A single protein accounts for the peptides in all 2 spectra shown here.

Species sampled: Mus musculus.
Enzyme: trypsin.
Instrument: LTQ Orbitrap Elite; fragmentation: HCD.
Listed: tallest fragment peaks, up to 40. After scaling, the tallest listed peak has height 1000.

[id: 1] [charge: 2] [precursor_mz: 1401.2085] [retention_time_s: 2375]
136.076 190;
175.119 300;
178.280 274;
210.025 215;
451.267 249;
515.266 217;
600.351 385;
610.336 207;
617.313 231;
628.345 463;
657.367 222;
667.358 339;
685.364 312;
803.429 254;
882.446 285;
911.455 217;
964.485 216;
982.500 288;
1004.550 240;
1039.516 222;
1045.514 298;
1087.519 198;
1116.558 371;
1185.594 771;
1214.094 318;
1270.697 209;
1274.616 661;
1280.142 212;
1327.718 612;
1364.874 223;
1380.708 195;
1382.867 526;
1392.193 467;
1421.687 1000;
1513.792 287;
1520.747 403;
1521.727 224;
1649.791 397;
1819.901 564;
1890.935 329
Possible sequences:
  LGFGGPVGPEAGLEVFGTAYC(cam)SALYLR, probability 99%
Annotation:
- y1, 175.119
- y3, 451.267
- y7, 882.446
- y8, 1045.514
- y9, 1116.558
- y11, 1274.616
- y12, 1421.687
- y13, 1520.747
- y14, 1649.791
- y16, 1819.901
- y17, 1890.935
- y20²⁺, 1087.519
- y22²⁺, 1185.594
- y23²⁺, 1214.094
- b7, 628.345
- b8, 685.364
- b10, 911.455
- b11, 982.500
- b12, 1039.516
- b15, 1380.708
- b7-H2O, 610.336
- b8-H2O, 667.358
- b11-H2O, 964.485
- a7, 600.351
- a8, 657.367
- precursor-H2O²⁺, 1392.193
- immonium Y, 136.076

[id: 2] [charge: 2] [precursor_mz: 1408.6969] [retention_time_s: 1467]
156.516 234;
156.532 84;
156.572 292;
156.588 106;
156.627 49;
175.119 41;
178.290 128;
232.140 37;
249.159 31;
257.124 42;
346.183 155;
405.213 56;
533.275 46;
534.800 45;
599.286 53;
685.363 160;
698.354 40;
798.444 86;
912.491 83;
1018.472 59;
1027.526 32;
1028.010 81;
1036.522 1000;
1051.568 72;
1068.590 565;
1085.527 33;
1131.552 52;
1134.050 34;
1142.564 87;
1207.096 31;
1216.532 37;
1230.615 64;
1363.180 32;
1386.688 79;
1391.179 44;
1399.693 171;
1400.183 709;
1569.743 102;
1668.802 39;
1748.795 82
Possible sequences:
  YLQQPDC(cam)LLVGTNMDNRLPLENGR, probability 99%
Annotation:
- y1, 175.119
- y2, 232.140
- y3, 346.183
- y6, 685.363
- y7, 798.444
- y9, 1068.590
- y18²⁺, 1036.522
- y20²⁺, 1142.564
- b3, 405.213
- b4, 533.275
- b8, 1018.472
- b9, 1131.552
- b10, 1230.615
- b15, 1748.795
- y9-NH3, 1051.568
- y14-NH3, 1569.743
- y15-NH3, 1668.802
- y18-H2O²⁺, 1027.526
- y18-NH3²⁺, 1028.010
- y19-NH3²⁺, 1085.527
- y20-NH3²⁺, 1134.050
- a2, 249.159
- precursor-H2O²⁺, 1399.693
- precursor-NH3²⁺, 1400.183
- internal QQ, 257.124
- internal PDC(cam)LL, 599.286
- internal PDC(cam)LLV, 698.354

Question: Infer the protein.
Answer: Glycerol-3-phosphate phosphatase (Pgp, Q8CHP8).

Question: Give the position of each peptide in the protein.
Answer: LGFGGPVGPEAGLEVFGTAYCSALYLR (84-110), YLQQPDCLLVGTNMDNRLPLENGR (187-210).

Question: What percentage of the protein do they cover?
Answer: 16% of the sequence (51 out of 321 residues).